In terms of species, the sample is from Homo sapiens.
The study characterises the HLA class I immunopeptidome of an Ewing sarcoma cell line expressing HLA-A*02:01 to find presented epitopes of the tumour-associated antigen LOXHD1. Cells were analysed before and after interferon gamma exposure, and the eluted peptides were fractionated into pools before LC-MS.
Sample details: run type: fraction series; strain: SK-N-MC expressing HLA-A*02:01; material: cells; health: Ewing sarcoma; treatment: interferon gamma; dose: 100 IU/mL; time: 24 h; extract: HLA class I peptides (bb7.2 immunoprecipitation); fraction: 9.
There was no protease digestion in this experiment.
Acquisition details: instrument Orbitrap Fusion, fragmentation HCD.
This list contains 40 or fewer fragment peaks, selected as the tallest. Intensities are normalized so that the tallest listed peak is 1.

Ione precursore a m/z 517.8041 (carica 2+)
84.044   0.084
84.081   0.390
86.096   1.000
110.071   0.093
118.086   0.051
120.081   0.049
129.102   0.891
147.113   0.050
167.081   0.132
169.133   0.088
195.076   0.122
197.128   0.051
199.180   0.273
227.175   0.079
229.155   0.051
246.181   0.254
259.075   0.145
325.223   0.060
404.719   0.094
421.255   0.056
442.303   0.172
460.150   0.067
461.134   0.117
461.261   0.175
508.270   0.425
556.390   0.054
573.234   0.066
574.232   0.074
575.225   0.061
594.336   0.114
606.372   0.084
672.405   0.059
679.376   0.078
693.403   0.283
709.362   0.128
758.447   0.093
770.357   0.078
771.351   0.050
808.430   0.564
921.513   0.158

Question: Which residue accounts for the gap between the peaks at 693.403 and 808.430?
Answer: Delta = 115.027; match: aspartate (D) (residue mass 115.027).

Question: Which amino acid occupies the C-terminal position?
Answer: The residue is valine (V).

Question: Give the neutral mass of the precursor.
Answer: The expression (m/z − 1.00728) × 2 evaluates to 1033.594 Da.

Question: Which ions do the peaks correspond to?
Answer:
84.08	immonium K-NH3
86.10	immonium L/I
118.09	y1
120.08	immonium F
199.18	a2
227.18	b2
404.72	y7^2
421.26	y3
461.26	y8^2
606.37	y5
693.40	y6
808.43	y7
921.51	y8

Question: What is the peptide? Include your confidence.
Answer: {"ILDSGKFRV": "very high, 99%"}